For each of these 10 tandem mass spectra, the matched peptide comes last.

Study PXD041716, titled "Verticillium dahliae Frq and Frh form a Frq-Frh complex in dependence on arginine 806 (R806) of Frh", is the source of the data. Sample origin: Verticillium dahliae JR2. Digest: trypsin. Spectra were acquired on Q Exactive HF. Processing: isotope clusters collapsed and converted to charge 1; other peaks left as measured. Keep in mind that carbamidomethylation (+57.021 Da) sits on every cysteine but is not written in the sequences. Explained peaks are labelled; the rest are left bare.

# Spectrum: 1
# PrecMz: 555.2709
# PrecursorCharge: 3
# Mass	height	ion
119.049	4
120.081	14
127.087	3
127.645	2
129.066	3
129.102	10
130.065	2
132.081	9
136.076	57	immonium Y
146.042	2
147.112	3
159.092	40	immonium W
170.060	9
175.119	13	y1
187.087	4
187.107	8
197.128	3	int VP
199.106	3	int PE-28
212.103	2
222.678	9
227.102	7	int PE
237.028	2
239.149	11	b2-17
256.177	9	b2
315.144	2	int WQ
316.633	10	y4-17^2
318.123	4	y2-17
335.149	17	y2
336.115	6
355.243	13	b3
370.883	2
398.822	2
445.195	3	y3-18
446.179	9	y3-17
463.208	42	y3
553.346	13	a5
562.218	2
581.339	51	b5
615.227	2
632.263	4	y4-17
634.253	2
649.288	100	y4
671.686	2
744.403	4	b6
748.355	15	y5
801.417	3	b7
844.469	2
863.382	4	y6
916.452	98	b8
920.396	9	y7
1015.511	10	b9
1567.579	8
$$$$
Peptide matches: {"VRVPEYGDVWQCR": "99%"}
Formula: C73H110N22O21S
Cleavages seen: 10 of 12
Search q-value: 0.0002
Precursor neutral mass: 1662.791 Da

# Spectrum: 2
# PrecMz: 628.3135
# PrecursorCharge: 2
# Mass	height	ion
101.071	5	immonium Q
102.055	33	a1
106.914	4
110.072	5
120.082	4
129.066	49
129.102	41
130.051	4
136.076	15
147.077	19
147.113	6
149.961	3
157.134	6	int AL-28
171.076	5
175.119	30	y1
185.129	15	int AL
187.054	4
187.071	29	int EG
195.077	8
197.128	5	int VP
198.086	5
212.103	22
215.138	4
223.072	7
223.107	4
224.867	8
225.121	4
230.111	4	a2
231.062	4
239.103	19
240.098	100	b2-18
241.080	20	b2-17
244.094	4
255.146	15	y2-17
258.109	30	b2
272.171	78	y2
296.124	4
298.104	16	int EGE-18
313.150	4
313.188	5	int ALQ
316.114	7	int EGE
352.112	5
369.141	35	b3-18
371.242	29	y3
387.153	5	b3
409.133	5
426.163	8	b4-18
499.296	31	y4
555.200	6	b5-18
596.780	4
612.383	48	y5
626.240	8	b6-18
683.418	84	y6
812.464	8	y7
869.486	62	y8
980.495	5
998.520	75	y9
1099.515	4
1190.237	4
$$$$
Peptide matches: {"EQEGEALQVPR": "90%"}
Formula: C52H86N16O20
Cleavages seen: 9 of 10
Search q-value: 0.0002
Precursor neutral mass: 1254.612 Da

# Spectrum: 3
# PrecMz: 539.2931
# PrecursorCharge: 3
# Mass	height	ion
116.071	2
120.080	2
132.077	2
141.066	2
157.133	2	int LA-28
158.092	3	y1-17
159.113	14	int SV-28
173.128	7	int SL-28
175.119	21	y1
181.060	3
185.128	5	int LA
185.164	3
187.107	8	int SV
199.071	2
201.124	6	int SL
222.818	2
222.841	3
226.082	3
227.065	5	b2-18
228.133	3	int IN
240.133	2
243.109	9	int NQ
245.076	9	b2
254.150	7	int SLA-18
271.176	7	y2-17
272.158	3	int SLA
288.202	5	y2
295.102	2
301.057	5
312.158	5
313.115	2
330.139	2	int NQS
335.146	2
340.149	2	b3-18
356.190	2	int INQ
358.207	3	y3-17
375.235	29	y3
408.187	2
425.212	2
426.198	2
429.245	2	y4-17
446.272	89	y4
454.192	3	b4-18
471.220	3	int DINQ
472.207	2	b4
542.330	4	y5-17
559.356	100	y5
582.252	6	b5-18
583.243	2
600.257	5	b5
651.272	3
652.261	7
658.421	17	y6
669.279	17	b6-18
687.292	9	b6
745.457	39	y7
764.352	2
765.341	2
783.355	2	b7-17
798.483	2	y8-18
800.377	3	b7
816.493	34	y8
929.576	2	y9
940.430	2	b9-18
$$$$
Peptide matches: {"EDINQSLASVLASLR": "99%"}
Formula: C68H118N20O25
Cleavages seen: 12 of 14
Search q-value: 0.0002
Precursor neutral mass: 1614.857 Da

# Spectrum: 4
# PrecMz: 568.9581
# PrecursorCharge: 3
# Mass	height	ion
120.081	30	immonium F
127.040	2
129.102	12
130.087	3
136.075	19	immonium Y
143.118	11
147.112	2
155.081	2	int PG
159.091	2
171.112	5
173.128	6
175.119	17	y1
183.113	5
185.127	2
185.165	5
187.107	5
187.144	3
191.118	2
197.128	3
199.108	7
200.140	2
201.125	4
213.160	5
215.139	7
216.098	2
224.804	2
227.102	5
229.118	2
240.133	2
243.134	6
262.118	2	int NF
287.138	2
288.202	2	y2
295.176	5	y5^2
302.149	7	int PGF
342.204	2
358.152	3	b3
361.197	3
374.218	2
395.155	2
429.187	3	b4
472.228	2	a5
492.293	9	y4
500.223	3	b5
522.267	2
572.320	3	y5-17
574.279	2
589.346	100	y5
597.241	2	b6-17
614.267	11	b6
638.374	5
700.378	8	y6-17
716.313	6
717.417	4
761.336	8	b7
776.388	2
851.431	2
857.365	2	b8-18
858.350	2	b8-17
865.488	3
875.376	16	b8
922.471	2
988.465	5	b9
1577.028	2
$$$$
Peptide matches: {"YGHAANFNLQPGFLR": "99%"}
Formula: C79H113N23O20
Cleavages seen: 11 of 14
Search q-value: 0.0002
Precursor neutral mass: 1703.852 Da

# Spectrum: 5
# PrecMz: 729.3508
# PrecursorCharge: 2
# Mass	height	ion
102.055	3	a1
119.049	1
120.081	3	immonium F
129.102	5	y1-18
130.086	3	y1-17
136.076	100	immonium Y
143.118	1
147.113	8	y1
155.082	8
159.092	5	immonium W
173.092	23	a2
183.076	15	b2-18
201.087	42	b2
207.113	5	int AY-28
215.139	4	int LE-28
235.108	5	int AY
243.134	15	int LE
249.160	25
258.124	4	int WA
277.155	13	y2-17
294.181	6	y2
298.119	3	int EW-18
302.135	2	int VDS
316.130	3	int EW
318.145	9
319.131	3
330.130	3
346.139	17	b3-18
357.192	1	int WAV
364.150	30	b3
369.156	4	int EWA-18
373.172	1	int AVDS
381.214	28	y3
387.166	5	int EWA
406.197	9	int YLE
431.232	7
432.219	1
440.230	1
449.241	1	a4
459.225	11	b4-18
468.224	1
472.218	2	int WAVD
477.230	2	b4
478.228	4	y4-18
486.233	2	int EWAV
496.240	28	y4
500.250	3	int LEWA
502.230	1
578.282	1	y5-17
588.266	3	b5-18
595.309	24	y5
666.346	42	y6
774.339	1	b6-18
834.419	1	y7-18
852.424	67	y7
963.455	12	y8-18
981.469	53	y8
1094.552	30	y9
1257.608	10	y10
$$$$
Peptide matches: {"EAYLEWAVDSFK": "99%"}
Formula: C69H96N14O21
Cleavages seen: 10 of 11
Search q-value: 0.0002
Precursor neutral mass: 1456.687 Da

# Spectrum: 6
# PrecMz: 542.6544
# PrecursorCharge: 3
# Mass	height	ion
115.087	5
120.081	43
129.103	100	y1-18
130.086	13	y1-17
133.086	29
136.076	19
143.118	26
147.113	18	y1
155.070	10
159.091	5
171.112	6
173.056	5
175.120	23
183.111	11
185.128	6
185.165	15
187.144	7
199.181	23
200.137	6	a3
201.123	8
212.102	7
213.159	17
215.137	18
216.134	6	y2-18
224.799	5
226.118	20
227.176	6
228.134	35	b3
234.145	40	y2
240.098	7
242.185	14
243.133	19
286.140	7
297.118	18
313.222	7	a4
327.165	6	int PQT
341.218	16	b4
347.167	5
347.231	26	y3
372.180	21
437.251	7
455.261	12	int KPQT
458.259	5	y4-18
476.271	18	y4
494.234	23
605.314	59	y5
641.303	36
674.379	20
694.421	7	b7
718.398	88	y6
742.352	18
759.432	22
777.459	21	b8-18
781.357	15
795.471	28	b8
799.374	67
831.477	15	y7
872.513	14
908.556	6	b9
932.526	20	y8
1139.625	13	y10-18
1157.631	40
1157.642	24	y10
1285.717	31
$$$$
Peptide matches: {"GGLIKPQTLIEELSK": "99%"}
Formula: C73H128N18O23
Cleavages seen: 11 of 14
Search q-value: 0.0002
Precursor neutral mass: 1624.941 Da

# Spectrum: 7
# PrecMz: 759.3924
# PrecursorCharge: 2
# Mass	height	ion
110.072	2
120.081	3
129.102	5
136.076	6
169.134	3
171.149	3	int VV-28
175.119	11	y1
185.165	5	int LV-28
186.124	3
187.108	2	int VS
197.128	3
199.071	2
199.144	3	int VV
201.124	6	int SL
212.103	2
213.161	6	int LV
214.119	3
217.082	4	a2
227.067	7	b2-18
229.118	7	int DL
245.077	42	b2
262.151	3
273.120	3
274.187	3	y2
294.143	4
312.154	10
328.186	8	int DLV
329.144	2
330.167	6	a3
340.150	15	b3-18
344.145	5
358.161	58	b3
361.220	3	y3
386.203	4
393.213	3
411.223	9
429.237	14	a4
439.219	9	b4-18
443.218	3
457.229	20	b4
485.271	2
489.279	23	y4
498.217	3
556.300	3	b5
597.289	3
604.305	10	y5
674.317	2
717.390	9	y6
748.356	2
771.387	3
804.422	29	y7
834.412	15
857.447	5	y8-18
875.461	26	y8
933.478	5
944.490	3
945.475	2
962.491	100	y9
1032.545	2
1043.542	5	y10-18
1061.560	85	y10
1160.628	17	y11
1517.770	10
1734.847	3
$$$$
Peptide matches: {"EDLVVSASLDQSVR": "99%"}
Formula: C63H108N18O25
Cleavages seen: 12 of 13
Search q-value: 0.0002
Precursor neutral mass: 1516.770 Da

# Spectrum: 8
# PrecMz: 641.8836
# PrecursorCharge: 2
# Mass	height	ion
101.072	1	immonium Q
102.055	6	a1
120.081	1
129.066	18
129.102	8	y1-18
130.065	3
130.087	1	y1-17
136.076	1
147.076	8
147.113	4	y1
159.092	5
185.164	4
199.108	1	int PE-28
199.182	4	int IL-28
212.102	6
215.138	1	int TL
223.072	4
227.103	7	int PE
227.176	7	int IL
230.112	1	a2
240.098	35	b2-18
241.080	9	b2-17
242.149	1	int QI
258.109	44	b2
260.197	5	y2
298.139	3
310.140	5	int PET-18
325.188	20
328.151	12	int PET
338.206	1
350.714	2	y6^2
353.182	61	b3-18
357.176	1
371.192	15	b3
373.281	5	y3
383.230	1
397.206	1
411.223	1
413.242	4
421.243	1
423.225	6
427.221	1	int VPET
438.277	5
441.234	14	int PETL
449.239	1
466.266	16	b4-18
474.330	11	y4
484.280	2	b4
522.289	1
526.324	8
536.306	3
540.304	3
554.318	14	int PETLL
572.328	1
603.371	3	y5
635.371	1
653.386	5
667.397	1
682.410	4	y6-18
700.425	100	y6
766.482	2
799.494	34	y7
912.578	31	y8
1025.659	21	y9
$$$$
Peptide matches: {"EQILVPETLLK": "99%"}
Formula: C59H103N13O18
Cleavages seen: 9 of 10
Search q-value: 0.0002
Precursor neutral mass: 1281.753 Da

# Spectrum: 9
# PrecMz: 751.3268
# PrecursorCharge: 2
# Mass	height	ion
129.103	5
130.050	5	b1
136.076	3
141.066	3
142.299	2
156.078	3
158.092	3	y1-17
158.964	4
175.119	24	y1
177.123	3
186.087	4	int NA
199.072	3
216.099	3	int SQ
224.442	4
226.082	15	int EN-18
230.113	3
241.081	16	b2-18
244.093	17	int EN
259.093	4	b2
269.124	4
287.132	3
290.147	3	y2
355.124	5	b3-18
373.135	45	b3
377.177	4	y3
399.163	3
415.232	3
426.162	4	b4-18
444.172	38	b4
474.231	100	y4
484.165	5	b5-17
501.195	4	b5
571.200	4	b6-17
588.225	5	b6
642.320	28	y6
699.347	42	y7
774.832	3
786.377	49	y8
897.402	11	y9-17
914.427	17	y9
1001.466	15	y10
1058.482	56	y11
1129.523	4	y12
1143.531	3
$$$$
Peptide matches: {"(ac)-SENAGSQSGPAPSDR": "99%"}
Formula: C58H92N20O27
Cleavages seen: 13 of 14
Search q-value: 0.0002
Precursor neutral mass: 1500.639 Da

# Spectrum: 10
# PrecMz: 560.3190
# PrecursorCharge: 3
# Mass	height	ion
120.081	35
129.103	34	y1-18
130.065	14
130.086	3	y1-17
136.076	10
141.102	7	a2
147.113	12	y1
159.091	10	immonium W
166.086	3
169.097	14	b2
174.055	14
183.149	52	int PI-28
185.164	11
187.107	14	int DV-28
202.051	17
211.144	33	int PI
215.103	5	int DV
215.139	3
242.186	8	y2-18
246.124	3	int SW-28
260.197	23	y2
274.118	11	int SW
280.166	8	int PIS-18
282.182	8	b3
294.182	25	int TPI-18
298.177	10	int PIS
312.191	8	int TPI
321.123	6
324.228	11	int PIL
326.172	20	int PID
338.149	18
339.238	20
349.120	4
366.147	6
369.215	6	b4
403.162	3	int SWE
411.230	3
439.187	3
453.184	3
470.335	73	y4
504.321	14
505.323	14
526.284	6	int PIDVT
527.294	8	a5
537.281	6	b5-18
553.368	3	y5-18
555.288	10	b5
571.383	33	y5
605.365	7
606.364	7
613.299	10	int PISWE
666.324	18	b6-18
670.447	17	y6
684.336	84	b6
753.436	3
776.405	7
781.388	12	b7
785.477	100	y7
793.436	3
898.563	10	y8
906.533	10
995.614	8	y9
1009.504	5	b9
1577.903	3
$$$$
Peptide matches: {"APISWEPIDVTPILK": "99%"}
Formula: C80H127N17O22
Cleavages seen: 12 of 14
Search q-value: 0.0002
Precursor neutral mass: 1677.935 Da